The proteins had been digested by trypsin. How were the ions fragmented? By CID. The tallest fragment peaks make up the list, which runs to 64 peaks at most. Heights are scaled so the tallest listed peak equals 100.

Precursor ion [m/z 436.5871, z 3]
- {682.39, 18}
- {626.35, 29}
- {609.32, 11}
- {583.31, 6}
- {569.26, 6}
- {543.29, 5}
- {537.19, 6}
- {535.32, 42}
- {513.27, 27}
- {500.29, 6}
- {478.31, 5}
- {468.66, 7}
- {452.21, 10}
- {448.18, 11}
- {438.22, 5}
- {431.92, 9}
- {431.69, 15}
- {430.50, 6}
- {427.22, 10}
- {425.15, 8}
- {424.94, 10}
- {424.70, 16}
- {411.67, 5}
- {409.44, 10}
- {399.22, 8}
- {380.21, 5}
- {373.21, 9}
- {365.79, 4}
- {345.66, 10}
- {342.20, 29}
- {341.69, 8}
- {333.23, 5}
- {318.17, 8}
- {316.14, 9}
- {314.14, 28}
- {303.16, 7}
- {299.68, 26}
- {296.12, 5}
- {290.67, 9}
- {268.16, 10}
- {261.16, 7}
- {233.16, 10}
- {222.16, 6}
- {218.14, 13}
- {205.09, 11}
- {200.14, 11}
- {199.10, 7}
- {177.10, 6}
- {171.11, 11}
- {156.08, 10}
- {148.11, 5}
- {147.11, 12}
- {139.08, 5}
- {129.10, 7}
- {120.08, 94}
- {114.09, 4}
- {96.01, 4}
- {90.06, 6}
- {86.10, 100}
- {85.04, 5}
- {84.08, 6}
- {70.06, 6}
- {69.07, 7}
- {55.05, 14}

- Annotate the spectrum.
  y1 +K 147.11; y2 +A 218.14; y4 +FL 478.31; y5 +G 535.32; y5++ 268.16; y6 +F 682.39; y6++ 341.69; b2 +AK 200.14; b5 +PTD 513.27; b6 +I 626.35; y1-H2O 129.10; b6-NH3 609.32; int(FG) 205.09; int(IF-CO) 233.16; int(IF) 261.16; P immonium 70.06; K-NH3 immonium 84.08; L/I immonium 86.10; F immonium 120.08

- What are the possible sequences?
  {"AKPTDIFGFLAK": 0.99}

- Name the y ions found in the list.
  y1, y2, y4, y5 and y6.

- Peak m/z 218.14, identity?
  The peak at m/z 218.14 is the ion y2, which here means the last 2 residues (AK), charge 1+.

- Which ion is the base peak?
  What appears at m/z 86.10 is L/I immonium, namely the immonium ion of leucine or isoleucine.